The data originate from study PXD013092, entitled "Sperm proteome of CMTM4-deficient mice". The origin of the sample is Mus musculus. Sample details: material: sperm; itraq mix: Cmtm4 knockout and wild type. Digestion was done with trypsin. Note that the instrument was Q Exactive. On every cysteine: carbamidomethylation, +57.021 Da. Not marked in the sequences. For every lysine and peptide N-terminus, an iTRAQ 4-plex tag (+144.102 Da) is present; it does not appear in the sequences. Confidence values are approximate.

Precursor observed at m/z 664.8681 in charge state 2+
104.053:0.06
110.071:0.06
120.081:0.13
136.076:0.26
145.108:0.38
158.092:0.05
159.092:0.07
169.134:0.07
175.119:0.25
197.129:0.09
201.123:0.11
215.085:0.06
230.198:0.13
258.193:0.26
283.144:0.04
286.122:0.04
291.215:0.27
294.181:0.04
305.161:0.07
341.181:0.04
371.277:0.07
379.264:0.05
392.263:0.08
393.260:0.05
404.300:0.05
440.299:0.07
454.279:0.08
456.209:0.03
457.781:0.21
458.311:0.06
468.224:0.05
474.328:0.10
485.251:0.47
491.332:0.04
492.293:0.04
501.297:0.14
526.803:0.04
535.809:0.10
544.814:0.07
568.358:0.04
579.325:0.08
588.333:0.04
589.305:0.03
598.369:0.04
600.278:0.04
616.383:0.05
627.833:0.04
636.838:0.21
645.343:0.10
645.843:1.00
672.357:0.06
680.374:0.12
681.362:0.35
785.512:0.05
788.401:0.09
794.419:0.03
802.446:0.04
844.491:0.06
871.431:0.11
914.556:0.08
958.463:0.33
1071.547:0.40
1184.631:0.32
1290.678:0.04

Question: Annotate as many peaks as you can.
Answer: immonium F at 120.081; immonium Y at 136.076; tag ion at 145.108; y1-NH3 at 158.092; y1 at 175.119; a1 at 230.198; b1 at 258.193; y2-NH3 at 305.161; b2 at 371.277; b3-H2O at 440.299; b3 at 458.311; y3-NH3 at 468.224; y3 at 485.251; b5-H2O at 598.369; y4 at 600.278; b5 at 616.383; b7 at 844.491; y7 at 871.431; y8 at 958.463; y9 at 1071.547

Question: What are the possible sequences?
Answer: IISGTIDYFR
Confidence: 99%

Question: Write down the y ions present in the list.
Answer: y1, y3, y4, y7, y8 and y9.